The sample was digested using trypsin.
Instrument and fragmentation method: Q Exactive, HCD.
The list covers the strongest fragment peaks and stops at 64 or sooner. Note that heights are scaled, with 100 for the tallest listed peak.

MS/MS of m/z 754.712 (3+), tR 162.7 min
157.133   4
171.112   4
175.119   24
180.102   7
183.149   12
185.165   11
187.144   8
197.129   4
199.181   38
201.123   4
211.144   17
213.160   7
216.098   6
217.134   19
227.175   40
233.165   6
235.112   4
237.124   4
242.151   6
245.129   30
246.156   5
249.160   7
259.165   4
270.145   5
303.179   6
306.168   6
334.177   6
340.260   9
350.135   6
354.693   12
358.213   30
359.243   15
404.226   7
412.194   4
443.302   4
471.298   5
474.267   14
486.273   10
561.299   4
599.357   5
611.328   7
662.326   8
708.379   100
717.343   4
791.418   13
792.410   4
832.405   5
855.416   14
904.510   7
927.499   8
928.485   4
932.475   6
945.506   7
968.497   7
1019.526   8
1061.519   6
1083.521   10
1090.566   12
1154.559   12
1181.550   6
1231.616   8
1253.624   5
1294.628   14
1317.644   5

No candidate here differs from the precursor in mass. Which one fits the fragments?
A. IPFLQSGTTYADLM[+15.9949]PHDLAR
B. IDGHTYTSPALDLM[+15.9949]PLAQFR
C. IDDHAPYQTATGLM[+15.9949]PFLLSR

(A)

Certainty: 0.99
Peaks accounted for: 175.119 is y1 | 246.156 is y2 | 359.243 is y3 | 474.267 is y4 | 611.328 is y5 | 306.168 is y5^2 | 708.379 is y6 | 354.693 is y6^2 | 855.416 is y7 | 968.497 is y8 | 1083.521 is y9 | 1154.559 is y10 | 211.144 is b2 | 358.213 is b3 | 471.298 is b4 | 599.357 is b5 | 945.506 is b9 | 1294.628 is b12 | 791.418 is y7-CH4SO | 1019.526 is y9-CH4SO | 1253.624 is y11-CH4SO | 927.499 is b9-H2O | 928.485 is b9-NH3 | 1090.566 is b10-H2O | 183.149 is a2 | 443.302 is a4 | 216.098 is QS internal | 217.134 is PF-CO internal | 242.151 is LQ internal | 245.129 is PF internal | 350.135 is YAD internal | 486.273 is PFLQ internal